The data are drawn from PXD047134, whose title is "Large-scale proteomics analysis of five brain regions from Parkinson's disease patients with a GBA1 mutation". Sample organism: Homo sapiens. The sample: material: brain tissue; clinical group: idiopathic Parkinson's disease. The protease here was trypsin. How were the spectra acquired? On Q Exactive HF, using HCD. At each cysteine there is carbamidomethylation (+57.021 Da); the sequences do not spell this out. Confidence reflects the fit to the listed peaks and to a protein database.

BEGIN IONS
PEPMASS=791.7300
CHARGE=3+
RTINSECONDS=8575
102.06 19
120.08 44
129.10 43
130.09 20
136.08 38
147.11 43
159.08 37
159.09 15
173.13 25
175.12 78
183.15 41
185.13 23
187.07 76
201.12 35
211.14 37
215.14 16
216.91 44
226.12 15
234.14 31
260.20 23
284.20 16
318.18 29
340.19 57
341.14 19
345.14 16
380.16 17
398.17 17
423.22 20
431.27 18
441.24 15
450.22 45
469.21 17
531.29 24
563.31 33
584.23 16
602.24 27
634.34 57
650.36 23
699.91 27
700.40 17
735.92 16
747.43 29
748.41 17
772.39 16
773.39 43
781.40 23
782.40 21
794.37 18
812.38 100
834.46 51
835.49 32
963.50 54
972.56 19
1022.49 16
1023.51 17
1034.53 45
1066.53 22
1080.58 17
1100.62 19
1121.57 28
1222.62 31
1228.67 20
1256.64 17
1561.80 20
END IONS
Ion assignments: 147.11 [y1], 234.14 [y2], 450.22 [y4], 563.31 [y5], 634.34 [y6], 747.43 [y7], 834.46 [y8], 963.50 [y9], 1034.53 [y10], 1121.57 [y11], 1222.62 [y12], 1561.80 [y15], 781.40 [y15++], 187.07 [b2], 602.24 [b7], 812.38 [b9], 129.10 [y1-H2O], 130.09 [y1-NH3], 772.39 [y15-H2O++], 341.14 [b4-H2O], 398.17 [b5-H2O], 469.21 [b6-H2O], 584.23 [b7-H2O], 794.37 [b9-H2O], 102.06 [a1], 159.08 [a2], 173.13 [internal SL-CO], 183.15 [internal PL-CO], 185.13 [internal LA], 201.12 [internal SL], 211.14 [internal PL], 340.19 [internal PLE], 345.14 [internal TGAD], 423.22 [internal DPLP]
First choice: EGATGADPLPLETSAESLALSESK 99%
Formula: C100H165N25O41; Theoretical neutral mass: 2372.1595 Da; Error: +3.7 ppm; Bond coverage: 14 of 23; Protein: Ankyrin-2 (ANK2, Q01484); Organism: Homo sapiens; Order not shown by the fragments: E1-G2, A3-D7, P8-L9, P10-E12, S21-E22